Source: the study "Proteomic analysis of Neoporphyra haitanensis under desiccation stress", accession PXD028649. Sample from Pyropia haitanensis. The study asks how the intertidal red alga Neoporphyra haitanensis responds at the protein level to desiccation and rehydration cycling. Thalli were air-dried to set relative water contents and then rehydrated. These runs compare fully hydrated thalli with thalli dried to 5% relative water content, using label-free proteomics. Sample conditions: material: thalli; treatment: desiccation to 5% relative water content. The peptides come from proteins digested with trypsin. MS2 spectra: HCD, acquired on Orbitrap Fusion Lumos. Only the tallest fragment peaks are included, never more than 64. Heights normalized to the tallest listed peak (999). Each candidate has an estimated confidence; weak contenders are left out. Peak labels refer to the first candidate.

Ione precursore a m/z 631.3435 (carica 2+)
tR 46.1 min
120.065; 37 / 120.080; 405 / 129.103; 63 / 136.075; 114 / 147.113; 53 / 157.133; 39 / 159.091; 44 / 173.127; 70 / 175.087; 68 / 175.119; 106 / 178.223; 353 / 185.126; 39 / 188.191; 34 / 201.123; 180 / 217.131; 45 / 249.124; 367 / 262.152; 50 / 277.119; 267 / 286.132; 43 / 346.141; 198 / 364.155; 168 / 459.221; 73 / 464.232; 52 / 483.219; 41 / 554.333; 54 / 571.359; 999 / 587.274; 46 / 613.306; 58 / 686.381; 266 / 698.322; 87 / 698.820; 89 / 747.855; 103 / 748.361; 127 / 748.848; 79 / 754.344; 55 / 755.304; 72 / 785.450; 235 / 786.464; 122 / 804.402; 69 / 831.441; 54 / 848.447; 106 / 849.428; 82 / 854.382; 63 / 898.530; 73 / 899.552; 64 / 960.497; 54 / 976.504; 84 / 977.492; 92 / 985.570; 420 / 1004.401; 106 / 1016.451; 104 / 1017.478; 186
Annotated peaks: y1 +R (175.119) | y2 +S (262.152) | y5 +PLV (571.359) | y6 +D (686.381) | y7 +V (785.450) | y8 +L (898.530) | y9 +S (985.570) | b2 +FE (277.119) | b3 +S (364.155) | y5-NH3 (554.333) | b3-H2O (346.141) | b4-H2O (459.221) | a2 (249.124) | internal SL-CO (173.127) | internal SL (201.123) | imm. F (120.080)
Proposed peptide: FESLVDPLVSR
Reliability: confident
Chemical formula: C57H92N14O18
Calculated mass: 1260.6714 Da
Share of listed intensity explained: 57%
Measured neutral mass: 1260.672 Da